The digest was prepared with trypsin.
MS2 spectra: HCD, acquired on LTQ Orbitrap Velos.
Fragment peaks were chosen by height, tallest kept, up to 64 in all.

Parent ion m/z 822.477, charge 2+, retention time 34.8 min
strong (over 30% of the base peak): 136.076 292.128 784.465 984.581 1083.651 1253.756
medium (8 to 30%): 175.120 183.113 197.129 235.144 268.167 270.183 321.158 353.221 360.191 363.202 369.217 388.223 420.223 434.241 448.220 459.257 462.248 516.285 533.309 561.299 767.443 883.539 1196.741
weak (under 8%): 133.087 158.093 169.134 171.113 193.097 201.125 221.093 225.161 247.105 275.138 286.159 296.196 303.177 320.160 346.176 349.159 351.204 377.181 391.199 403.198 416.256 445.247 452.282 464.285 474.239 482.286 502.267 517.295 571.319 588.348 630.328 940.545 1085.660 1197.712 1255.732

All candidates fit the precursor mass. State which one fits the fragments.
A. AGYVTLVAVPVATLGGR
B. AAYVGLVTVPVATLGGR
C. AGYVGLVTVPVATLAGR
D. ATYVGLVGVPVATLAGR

Option: C; peptide: AGYVGLVTVPVATLAGR.

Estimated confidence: very high, 99%
Fragment assignments:
mz,ion
175.12,y1
303.18,y3
416.26,y4
588.35,y6
784.47,y8
883.54,y9
984.58,y10
1083.65,y11
1196.74,y12
1253.76,y13
292.13,b3
391.20,b4
448.22,b5
561.30,b6
158.09,y1-NH3
571.32,y6-NH3
767.44,y8-NH3
363.20,a4
420.22,a5
533.31,a6
169.13,internal-VP-CO
171.11,internal-GL
183.11,internal-VT-H2O
193.10,internal-GY-CO
197.13,internal-VP
201.13,internal-VT
221.09,internal-GY
268.17,internal-PVA
270.18,internal-VGL
296.20,internal-VPV
320.16,internal-GYV
377.18,internal-GYVG
136.08,imm. Y